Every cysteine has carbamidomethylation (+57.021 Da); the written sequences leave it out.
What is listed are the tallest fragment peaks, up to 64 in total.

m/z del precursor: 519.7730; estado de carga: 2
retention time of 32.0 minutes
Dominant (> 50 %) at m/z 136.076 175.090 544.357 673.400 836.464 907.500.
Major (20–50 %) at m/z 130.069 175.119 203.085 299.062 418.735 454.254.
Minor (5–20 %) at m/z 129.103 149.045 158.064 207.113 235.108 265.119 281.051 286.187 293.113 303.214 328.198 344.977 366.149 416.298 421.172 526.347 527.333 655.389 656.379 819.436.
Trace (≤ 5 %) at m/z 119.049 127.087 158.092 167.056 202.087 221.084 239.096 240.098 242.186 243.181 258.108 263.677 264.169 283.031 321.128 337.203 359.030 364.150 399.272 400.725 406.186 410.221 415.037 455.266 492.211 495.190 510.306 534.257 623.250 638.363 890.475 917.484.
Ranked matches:
- MAYEQIKR [almost certain, 99%]
Mods: none | Molecular formula: C45H75N13O13S | Calculated monoisotopic mass: 1037.5328 Da | Error: -1.3 ppm | Explained intensity: 81% | Precursor neutral mass: 1037.531 Da | Stretches of unproven order: none
What each peak is: 175.119 (y(1)), 303.214 (y(2)), 416.298 (y(3)), 544.357 (y(4)), 673.400 (y(5)), 337.203 (y(5)++), 836.464 (y(6)), 418.735 (y(6)++), 907.500 (y(7)), 454.254 (y(7)++), 203.085 (b(2)), 366.149 (b(3)), 495.190 (b(4)), 623.250 (b(5)), 158.092 (y(1)-NH3), 286.187 (y(2)-NH3), 399.272 (y(3)-NH3), 526.347 (y(4)-H2O), 527.333 (y(4)-NH3), 264.169 (y(4)-NH3++), 655.389 (y(5)-H2O), 656.379 (y(5)-NH3), 328.198 (y(5)-H2O++), 819.436 (y(6)-NH3), 410.221 (y(6)-NH3++), 890.475 (y(7)-NH3), 175.090 (a(2)), 207.113 (int AY-CO), 235.108 (int AY), 240.098 (int EQ-H2O), 242.186 (int IK), 258.108 (int EQ), 265.119 (int YE-CO), 293.113 (int YE), 364.150 (int AYE), 421.172 (int YEQ), 492.211 (int AYEQ), 534.257 (int YEQI), 136.076 (imm. Y)

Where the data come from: The sample is from Homo sapiens. Fragmentation mode: HCD.